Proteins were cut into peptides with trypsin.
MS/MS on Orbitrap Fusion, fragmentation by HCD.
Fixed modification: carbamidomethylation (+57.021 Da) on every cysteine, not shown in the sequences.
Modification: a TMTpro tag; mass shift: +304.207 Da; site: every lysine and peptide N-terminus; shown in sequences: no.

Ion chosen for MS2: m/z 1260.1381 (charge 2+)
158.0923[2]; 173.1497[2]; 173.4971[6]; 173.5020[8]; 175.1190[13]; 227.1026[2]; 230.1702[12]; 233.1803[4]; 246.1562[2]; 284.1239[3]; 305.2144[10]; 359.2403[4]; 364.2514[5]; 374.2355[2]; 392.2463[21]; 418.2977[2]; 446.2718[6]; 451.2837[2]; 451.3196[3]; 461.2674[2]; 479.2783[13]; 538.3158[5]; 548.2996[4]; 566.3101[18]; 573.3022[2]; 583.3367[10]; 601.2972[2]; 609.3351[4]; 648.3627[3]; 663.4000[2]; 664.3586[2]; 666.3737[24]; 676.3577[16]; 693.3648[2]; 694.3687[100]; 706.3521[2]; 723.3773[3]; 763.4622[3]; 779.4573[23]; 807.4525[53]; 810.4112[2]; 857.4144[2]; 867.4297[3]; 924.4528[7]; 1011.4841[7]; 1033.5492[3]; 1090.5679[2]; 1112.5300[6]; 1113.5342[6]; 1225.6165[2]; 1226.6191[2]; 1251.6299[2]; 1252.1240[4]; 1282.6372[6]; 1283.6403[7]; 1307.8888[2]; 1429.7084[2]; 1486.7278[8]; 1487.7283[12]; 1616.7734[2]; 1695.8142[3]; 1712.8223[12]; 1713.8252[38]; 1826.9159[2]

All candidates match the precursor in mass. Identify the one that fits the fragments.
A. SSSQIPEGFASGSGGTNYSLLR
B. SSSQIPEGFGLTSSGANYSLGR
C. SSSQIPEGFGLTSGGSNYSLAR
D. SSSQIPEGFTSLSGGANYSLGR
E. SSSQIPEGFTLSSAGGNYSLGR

Pick C, SSSQIPEGFGLTSGGSNYSLAR. b and y ion matches: 12 for A, 16 for B, 23 for C, 12 for D and 12 for E.

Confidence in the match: 99%
Annotation:
158.0923  y1-NH3
175.1190  y1
227.1026  internal-PE
246.1562  y2
284.1239  internal-PEG
305.2144  cleaved tag
359.2403  y3
364.2514  a1
392.2463  b1
446.2718  y4
451.2837  a2
461.2674  b2-H2O
479.2783  b2
538.3158  a3
548.2996  b3-H2O
566.3101  b3
601.2972  internal-PEGFGL
609.3351  y5
666.3737  a4
676.3577  b4-H2O
694.3687  b4
706.3521  y6-NH3
723.3773  y6
779.4573  a5
807.4525  b5
810.4112  y7
867.4297  y8
924.4528  y9
1011.4841  y10
1033.5492  b7
1090.5679  b8
1112.5300  y11
1113.5342  y11 iso1
1225.6165  y12
1226.6191  y12 iso1
1251.6299  prec-NH3++
1252.1240  prec-NH3++ iso1
1282.6372  y13
1283.6403  y13 iso1
1429.7084  y14
1486.7278  y15
1487.7283  y15 iso1
1712.8223  y17